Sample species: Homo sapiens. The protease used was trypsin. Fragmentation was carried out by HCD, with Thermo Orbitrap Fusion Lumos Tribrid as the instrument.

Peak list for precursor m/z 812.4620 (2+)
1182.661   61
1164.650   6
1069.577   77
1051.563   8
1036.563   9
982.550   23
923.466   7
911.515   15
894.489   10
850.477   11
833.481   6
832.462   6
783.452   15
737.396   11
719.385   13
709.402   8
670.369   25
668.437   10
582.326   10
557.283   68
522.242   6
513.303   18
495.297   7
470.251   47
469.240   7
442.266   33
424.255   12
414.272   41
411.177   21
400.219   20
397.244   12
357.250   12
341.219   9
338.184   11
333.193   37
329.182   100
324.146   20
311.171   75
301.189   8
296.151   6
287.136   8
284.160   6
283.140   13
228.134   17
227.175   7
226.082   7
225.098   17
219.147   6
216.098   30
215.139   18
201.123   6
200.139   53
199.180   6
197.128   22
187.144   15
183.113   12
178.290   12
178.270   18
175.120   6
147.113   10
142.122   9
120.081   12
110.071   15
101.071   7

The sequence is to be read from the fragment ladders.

The precursor's neutral mass is 1622.909 Da, given m/z 812.4620 and charge 2+.

Stepping through the y ions from the C-terminus, beginning from water plus a proton (19.018):
y1 147.113: +128.095 = K
y2 333.193: +186.080 = W
y3 470.251: +137.058 = H
y4 557.283: +87.032 = S
y5 670.369: +113.086 = L/I
y6 783.452: +113.083 = L/I
y7 911.515: +128.063 = Q
y8 982.550: +71.035 = A
y9 1069.577: +87.027 = S
y10 1182.661: +113.084 = L/I
Final y -> MH+: 441.26 = a stretch of undetermined residues

Reading the b ions from the N-terminus, with a proton (1.007) as the start:
b2 215.139: +214.132 = perhaps L/I + T (order unknown)
b3 329.182: +114.043 = N
b4 442.266: +113.084 = L/I

Together the steps give <gap 214.132>NLLSAQLLSHWK, with each open stretch written as its mass. Leu and Ile weigh the same, so both are written L.

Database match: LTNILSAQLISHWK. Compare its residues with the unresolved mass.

LT accounts for the 214.132 gap (calc. 214.132).
The peptide's calculated mass is 1622.914 Da.

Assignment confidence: 99%
Fragment matches: y1 = 147.113; y2 = 333.193; y3 = 470.251; y4 = 557.283; y5 = 670.369; y6 = 783.452; y7 = 911.515; y8 = 982.550; y9 = 1069.577; y10 = 1182.661; b2 = 215.139; b3 = 329.182; b4 = 442.266; y7-NH3 = 894.489; y9-H2O = 1051.563; y10-H2O = 1164.650; b2-H2O = 197.128; b3-H2O = 311.171; b4-H2O = 424.255; a2 = 187.144; a3 = 301.189; a4 = 414.272; internal LS-H2O = 183.113; internal IL-CO = 199.180; internal NI-CO = 200.139; internal LS = 201.123; internal TN = 216.098; internal SH = 225.098; internal IL = 227.175; internal NI = 228.134; internal SAQ = 287.136; internal HW-CO = 296.151; internal HW = 324.146; internal ISH = 338.184; internal NIL = 341.219; internal LSAQ = 400.219; internal SHW = 411.177; imm Q = 101.071; imm H = 110.071